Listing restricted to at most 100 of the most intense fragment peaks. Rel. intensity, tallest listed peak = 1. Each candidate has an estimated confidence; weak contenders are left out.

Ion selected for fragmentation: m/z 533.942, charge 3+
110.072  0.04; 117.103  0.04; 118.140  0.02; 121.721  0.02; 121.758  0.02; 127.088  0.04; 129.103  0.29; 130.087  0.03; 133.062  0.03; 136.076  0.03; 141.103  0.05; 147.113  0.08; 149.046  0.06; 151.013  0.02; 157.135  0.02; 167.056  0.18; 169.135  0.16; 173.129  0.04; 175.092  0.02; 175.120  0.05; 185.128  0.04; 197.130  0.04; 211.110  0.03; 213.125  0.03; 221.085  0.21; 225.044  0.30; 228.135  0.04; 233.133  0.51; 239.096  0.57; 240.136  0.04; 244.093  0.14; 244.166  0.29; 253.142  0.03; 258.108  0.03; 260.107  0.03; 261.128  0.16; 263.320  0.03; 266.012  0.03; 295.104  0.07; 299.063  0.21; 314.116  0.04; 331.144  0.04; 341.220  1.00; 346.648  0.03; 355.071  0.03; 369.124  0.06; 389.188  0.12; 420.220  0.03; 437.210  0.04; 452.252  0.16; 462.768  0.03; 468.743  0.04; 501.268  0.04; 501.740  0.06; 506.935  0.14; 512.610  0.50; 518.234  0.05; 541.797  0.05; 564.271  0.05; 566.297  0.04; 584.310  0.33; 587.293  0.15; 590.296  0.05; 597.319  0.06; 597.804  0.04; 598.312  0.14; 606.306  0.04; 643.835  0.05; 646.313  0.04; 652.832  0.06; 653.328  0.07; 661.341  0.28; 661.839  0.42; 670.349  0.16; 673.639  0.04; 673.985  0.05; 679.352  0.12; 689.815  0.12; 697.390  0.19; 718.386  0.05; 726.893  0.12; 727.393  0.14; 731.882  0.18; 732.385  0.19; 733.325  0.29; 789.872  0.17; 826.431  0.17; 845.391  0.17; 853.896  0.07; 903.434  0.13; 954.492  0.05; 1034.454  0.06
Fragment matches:
147.113 → y1 +K
244.166 → y2 +P
341.220 → y3 +P
584.310 → y5 +NE
697.390 → y6 +L
826.431 → y7 +E
954.492 → y8 +Q
541.797 → y9++ +K
670.349 → y11++ +QE
726.893 → y12++ +L
261.128 → b2 +M(ox)L
389.188 → b3 +Q
518.234 → b4 +E
903.434 → b7 +KQE
129.103 → y1-H2O
130.087 → y1-NH3
452.252 → y4-H2O
566.297 → y5-H2O
468.743 → y8-H2O++
597.319 → y10-H2O++
597.804 → y10-NH3++
661.341 → y11-H2O++
661.839 → y11-NH3++
718.386 → y12-NH3++
197.130 → b2-CH4SO
233.133 → a2
512.610 → parent-CH4SO+++
228.135 → internal-LN
244.093 → internal-NE
258.108 → internal-QE
727.393 → y12++ isotope
Assignment: M(ox)LQEKQELNEPPK
Estimated probability: 0.99
Not ruled out: none found
Modified residues: oxidation on M1 | Formula: C68H114N18O24S | Calculated mass: 1598.7974 Da | Cleavages seen: 11 of 12 | Source protein: PDZ and LIM domain protein 1 (PDLIM1, O00151) | Location: 199-211 | Measured neutral mass: 1598.804 Da

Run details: Sample species: Homo sapiens. Proteins were subjected to digestion with trypsin. Fragmentation used: HCD.